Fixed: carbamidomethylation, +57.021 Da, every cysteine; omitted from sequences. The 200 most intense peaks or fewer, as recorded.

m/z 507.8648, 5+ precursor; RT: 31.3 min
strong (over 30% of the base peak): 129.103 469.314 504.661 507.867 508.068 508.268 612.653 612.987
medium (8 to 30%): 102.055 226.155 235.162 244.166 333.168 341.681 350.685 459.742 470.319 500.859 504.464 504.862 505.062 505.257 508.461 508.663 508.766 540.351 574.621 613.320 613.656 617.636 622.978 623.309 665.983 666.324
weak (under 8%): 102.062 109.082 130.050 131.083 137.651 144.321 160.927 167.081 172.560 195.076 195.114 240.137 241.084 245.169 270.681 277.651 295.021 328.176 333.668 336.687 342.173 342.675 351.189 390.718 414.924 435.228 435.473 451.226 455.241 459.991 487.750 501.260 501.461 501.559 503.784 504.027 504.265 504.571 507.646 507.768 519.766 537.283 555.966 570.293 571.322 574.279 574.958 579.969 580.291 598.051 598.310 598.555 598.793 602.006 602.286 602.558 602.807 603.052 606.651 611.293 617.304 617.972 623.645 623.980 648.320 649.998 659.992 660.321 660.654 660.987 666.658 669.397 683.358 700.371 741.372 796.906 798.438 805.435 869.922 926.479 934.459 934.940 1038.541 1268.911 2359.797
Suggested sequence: KEANKEPEKPKEEAEEEAPKPK (prob. 0.90)
Modified residues: none; Calculated mass: 2534.2864 Da; Precursor mass error: +0.5 ppm; Matched intensity: 66%; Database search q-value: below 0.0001; Measured neutral mass: 2534.288 Da
Peak annotations:
102.055  immonium E
129.103  y1-H2O
226.155  y2-H2O
235.162  y4 2+
240.137  b2-H2O
244.166  y2
245.169  y2 13C
270.681  y5 2+
277.651  b5-NH3 2+
341.681  b6-H2O 2+
342.173  b6-NH3 2+
342.675  b6-NH3 2+ 13C
350.685  b6 2+
351.189  b6 2+ 13C
390.718  y7-H2O 2+
455.241  y8-H2O 2+
469.314  y4
470.319  y4 13C
504.265  p-H2O 5+
504.464  p-NH3 5+
504.661  p-NH3 5+ 13C
504.862  p-NH3 5+ 13C2
505.062  p-NH3 5+ 13C3
507.867  p 5+
508.068  p 5+ 13C
508.268  p 5+ 13C2
537.283  y14 3+
540.351  y5
571.322  b5
579.969  b15 3+
580.291  y15 3+
612.653  y16 3+
612.987  y16 3+ 13C
613.320  y16 3+ 13C2
613.656  y16 3+ 13C3
622.978  b16 3+
623.309  b16 3+ 13C
623.645  b16 3+ 13C2
623.980  b16 3+ 13C3
665.983  b17 3+
669.397  y6
700.371  b6
741.372  y13 2+
796.906  y14-NH3 2+
798.438  y7
805.435  y14 2+
1038.541  y18-NH3 2+

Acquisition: The sample: material: tempeh; extract: SDS lysate, S-Trap tryptic peptides. Protease: trypsin. Tandem mass spectra were obtained on Orbitrap Exploris 480 by means of HCD fragmentation.